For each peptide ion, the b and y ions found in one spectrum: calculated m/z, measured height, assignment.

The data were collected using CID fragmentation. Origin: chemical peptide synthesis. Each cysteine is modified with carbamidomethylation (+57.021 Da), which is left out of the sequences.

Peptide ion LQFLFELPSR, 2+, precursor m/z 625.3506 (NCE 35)
175.119 6 y1+
242.150 36 b2+
262.151 3 y2+
359.204 59 y3+
389.218 35 b3+
472.288 44 y4+
502.302 27 b4+
504.779 7 y8++
568.809 13 y9++
601.330 47 y5+
649.371 14 b5+
748.399 83 y6+
778.413 19 b6+
861.483 35 y7+
891.497 32 b7+
1008.551 100 y8+
1075.582 1 b9+

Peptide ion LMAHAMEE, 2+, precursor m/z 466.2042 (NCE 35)
148.060 27 y1+
245.132 15 b2+
277.103 14 y2+
316.169 1 b3+
344.142 3 y6++
392.678 32 b7++
408.144 27 y3+
409.662 4 y7++
453.228 8 b4+
479.181 4 y4+
524.265 9 b5+
616.240 3 y5+
655.305 61 b6+
687.277 66 y6+
784.348 100 b7+
818.317 9 y7+

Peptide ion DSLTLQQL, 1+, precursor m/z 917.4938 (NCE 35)
316.150 1 b3+
388.219 14 y3+
417.198 5 b4+
501.303 5 y4+
530.282 10 b5+
602.351 14 y5+
658.341 29 b6+
715.435 10 y6+
786.399 100 b7+
802.467 2 y7+

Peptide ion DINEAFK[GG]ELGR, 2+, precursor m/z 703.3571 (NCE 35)
229.118 5 b2+
232.140 22 y2+
343.161 11 b3+
345.224 18 y3+
358.706 6 y5++
432.240 5 y6++
466.727 3 b7++
467.759 3 y7++
472.204 18 b4+
474.267 63 y4+
531.249 4 b8++
532.280 7 y8++
543.241 15 b5+
589.302 100 y9++
616.301 8 b10++
645.844 71 y10++
690.309 36 b6+
716.405 58 y5+
863.473 77 y6+
932.447 17 b7+
934.510 53 y7+
1061.490 6 b8+
1063.553 23 y8+
1174.574 22 b9+
1177.596 14 y9+
1231.595 9 b10+

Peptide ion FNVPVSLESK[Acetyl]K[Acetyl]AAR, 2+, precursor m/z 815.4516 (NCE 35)
246.156 3 y2+
262.119 17 b2+
317.193 6 y3+
361.187 11 b3+
458.240 2 b4+
487.299 13 y4+
557.308 6 b5+
635.362 100 y11++
644.340 2 b6+
657.404 6 y5+
684.896 29 y12++
744.436 20 y6+
757.424 10 b7+
873.479 26 y7+
886.467 7 b8+
973.499 2 b9+
986.563 11 y8+
1073.595 33 y9+
1143.604 6 b10+
1172.663 4 y10+
1269.716 92 y11+
1313.710 6 b11+
1368.785 3 y12+
1384.747 6 b12+
1455.784 6 b13+

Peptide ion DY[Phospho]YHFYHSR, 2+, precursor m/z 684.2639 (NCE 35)
262.151 14 y2+
330.097 1 b4++
355.174 2 y5++
359.064 2 b2+
399.210 26 y3+
423.704 16 y6++
485.163 1 b6++
505.236 3 y7++
522.127 11 b3+
553.692 3 b7++
562.273 50 y4+
597.208 3 b8++
626.750 100 y8++
659.186 18 b4+
709.342 43 y5+
806.255 26 b5+
846.401 47 y6+
969.318 24 b6+
1009.464 2 y7+
1106.377 16 b7+
1193.409 2 b8+

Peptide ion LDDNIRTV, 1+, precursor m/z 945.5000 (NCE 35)
458.188 3 b4+
488.319 3 y4+
571.272 4 b5+
602.362 55 y5+
717.389 100 y6+
727.373 14 b6+
828.421 6 b7+

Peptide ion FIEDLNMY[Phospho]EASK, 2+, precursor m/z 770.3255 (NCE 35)
234.145 3 y2+
261.160 16 b2+
305.182 4 y3+
390.202 17 b3+
434.225 12 y4+
461.672 2 y7++
505.229 24 b4+
518.214 6 y8++
575.728 5 y9++
618.313 33 b5+
640.249 32 y10++
677.254 71 y5+
696.791 18 y11++
732.356 30 b6+
808.295 57 y6+
863.397 20 b7+
922.338 100 y7+
1035.422 38 y8+
1106.426 8 b8+
1150.449 66 y9+
1235.469 6 b9+
1279.491 43 y10+
1306.506 7 b10+
1392.575 8 y11+
1393.538 12 b11+

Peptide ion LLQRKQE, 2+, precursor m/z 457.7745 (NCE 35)
148.060 2 y1+
227.175 12 b2+
276.119 7 y2+
320.219 5 b5++
344.690 29 y5++
355.234 2 b3+
384.248 100 b6++
401.233 95 y6++
404.214 5 y3+
511.335 8 b4+
560.315 14 y4+
639.430 49 b5+
688.374 53 y5+
767.489 3 b6+
801.458 5 y6+